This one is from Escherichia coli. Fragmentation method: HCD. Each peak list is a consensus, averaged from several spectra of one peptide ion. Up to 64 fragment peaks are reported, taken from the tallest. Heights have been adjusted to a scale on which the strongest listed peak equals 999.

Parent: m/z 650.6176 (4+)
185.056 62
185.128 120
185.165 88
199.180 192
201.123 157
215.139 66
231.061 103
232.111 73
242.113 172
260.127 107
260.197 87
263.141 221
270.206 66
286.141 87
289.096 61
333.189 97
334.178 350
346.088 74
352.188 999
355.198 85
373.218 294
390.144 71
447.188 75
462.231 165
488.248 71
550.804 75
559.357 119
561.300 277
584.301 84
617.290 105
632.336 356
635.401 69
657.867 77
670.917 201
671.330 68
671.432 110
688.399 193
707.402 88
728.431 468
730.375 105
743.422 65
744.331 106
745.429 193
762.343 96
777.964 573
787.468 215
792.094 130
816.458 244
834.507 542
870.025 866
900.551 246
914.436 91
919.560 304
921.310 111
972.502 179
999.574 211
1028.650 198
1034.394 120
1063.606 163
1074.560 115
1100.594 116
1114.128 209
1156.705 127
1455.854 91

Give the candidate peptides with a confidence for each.
TASITGAC[+57.0215]VALVDALQKLVENGKLK
P(correct): 0.99

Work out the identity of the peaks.
- 185.13: internal AL
- 201.12: internal SI
- 215.14: internal IT
- 242.11: b3-H2O
- 260.13: b3
- 260.20: y2
- 286.14: internal VDA
- 289.10: internal GAC[+57.0215]
- 355.20: b4-H2O
- 390.14: internal TGAC[+57.0215]
- 559.36: y5
- 584.30: b7-H2O
- 635.40: y11++
- 670.92: y12++
- 688.40: y6
- 728.43: y13++
- 744.33: b8-H2O
- 762.34: b8
- 777.96: y14++
- 787.47: y7
- 834.51: y15++
- 870.03: y16++
- 900.55: y8
- 914.44: b10-H2O
- 919.56: y17++
- 999.57: y18++
- 1028.65: y9
- 1063.61: y20++
- 1114.13: y21++
- 1156.71: y10
- 1455.85: y13

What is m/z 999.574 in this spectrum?
The identity of the m/z 999.574 peak is y18++: the last 18 residues (CVALVDALQKLVENGKLK), charge 2+.

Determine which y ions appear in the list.
y2, y5, y6, y7, y8, y9, y10, y11, y12, y13, y14, y15, y16, y17, y18, y20 and y21.

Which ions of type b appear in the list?
b3 and b8.

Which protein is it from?
Truncated inactive ribonuclease PH (rph, P0CG19), residues 127 to 151.